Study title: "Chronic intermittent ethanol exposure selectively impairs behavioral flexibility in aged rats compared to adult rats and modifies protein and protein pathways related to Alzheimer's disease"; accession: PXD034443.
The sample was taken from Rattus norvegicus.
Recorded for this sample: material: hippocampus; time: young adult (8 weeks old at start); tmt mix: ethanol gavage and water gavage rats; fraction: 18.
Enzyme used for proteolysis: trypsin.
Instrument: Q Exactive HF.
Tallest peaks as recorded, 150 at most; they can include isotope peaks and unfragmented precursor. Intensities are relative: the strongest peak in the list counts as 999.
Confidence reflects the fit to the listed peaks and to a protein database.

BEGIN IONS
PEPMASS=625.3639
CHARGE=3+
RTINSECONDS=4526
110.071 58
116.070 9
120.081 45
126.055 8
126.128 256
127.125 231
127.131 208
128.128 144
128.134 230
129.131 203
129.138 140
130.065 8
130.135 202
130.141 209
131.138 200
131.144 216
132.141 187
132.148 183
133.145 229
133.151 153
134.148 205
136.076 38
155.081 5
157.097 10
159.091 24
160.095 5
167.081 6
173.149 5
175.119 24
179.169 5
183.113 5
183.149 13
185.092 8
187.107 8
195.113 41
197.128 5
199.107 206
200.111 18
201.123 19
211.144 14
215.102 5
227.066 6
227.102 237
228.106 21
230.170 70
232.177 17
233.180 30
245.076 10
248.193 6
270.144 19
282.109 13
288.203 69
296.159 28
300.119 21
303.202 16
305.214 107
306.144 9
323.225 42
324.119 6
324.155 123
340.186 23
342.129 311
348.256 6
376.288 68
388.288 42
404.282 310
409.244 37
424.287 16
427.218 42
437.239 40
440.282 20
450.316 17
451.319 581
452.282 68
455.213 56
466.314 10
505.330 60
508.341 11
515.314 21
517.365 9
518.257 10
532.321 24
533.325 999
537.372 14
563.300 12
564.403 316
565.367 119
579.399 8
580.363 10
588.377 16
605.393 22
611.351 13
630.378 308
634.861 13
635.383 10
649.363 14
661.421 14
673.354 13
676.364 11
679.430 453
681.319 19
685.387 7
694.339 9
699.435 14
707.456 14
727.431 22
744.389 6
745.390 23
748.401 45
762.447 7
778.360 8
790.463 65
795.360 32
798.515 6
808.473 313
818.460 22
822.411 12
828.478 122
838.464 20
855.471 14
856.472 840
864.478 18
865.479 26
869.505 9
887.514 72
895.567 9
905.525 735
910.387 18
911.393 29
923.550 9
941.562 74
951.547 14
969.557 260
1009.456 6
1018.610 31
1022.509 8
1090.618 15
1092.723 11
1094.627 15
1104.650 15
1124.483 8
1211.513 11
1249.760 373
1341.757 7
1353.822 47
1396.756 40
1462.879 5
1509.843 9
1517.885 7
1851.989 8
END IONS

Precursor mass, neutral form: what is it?
Take the m/z, subtract 1.00728, multiply what remains by 3, and you get 1873.070 Da.

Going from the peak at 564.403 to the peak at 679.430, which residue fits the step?
The residue matching the gap of 115.027 is aspartate (D), residue mass 115.027.

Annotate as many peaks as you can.
126.128: reporter ion, 127.125: reporter ion, 127.131: reporter ion, 128.128: reporter ion, 128.134: reporter ion, 129.131: reporter ion, 129.138: reporter ion, 130.135: reporter ion, 130.141: reporter ion, 131.138: reporter ion, 131.144: reporter ion, 132.141: reporter ion, 132.148: reporter ion, 133.145: reporter ion, 133.151: reporter ion, 134.148: reporter ion, 183.149: int. LP-CO, 195.113: int. PP, 199.107: int. EP-CO, 200.111: int. EP-CO isotope, 211.144: int. LP, 227.066: int. ED-H2O, 227.102: int. EP, 228.106: int. EP isotope, 245.076: int. ED, 305.214: intact tag, 306.144: int. EPP-H2O, 324.119: int. PED-H2O, 324.155: int. EPP, 340.186: int. PEL, 342.129: int. PED, 376.288: a(1), 404.282: b(1), 437.239: int. PPEL, 451.319: y(1), 455.213: int. LPED, 505.330: a(2), 515.314: b(2)-H2O, 533.325: b(2), 564.403: y(2), 630.378: b(3), 661.421: y(3)-H2O, 679.430: y(3), 699.435: a(4), 727.431: b(4), 790.463: y(4)-H2O, 808.473: y(4), 828.478: a(5), 838.464: b(5)-H2O, 856.472: b(5), 887.514: y(5)-H2O, 905.525: y(5), 941.562: a(6), 951.547: b(6)-H2O, 969.557: b(6), 1018.610: y(6), 1341.757: y(9)

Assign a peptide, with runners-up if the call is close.
(+304.21)-VEPPELPEDLK(+304.21)
Posterior probability: 99%

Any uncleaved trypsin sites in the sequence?
No missed cleavages.

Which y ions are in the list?
y1, y2, y3, y4, y5, y6 and y9.

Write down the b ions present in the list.
b1, b2, b3, b4, b5 and b6.